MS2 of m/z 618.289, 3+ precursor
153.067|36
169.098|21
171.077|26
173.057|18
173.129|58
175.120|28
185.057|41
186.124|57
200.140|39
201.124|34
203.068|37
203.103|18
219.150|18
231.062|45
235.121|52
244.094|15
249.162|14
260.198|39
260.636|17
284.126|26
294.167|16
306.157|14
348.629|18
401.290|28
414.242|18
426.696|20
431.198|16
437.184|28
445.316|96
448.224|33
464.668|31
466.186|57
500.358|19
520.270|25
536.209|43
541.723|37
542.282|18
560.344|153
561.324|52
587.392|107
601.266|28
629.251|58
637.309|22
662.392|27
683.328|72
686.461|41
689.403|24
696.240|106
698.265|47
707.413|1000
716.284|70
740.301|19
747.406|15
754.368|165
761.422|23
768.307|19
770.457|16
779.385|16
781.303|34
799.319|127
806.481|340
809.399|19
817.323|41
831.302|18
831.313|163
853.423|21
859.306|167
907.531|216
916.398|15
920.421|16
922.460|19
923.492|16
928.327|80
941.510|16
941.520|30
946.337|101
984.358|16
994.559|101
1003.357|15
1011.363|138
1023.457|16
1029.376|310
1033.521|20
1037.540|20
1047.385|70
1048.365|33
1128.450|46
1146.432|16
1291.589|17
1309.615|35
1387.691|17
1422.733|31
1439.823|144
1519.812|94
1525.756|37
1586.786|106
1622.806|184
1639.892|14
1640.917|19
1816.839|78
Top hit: DDPHAC[Carbamidomethyl]YSTVFDK[Carbamidomethyl]LK
Match probability: 80%
Also possible: DDPHAC[Carbamidomethyl]YSTVFDKLK[Carbamidomethyl] [5%]
The site of the modification is ambiguous.
Neutral mass: 1851.845 Da
Assignments for the leading candidate:
* 260.198 = y2
* 445.316 = y3
* 560.344 = y4
* 707.413 = y5
* 806.481 = y6
* 907.531 = y7
* 994.559 = y8
* 1525.756 = y12
* 1622.806 = y13
* 231.062 = b2
* 536.209 = b5
* 696.240 = b6
* 348.629 = b6 2+
* 859.306 = b7
* 946.337 = b8
* 1047.385 = b9
* 689.403 = y5-H2O
* 754.368 = y12-H2O 2+
* 928.327 = b8-H2O
* 464.668 = b8-H2O 2+
* 1029.376 = b9-H2O
* 1128.450 = b10-H2O
* 203.068 = a2
* 831.313 = a7
* 173.129 = internal TV-CO
* 201.124 = internal TV
* 235.121 = internal PH
* 306.157 = internal PHA
* 448.224 = internal FDK[Carbamidomethyl]
* 466.186 = internal PHAC[Carbamidomethyl]
* 629.251 = internal PHAC[Carbamidomethyl]Y
* 716.284 = internal PHAC[Carbamidomethyl]YS

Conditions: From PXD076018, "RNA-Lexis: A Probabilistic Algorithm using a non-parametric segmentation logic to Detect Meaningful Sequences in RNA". The sample was obtained from Homo sapiens. The protease here was trypsin. The instrument in this experiment was Orbitrap Exploris 480. Peaks come from MaxQuant's processed lists, in which most multiply charged fragments are given as 1+.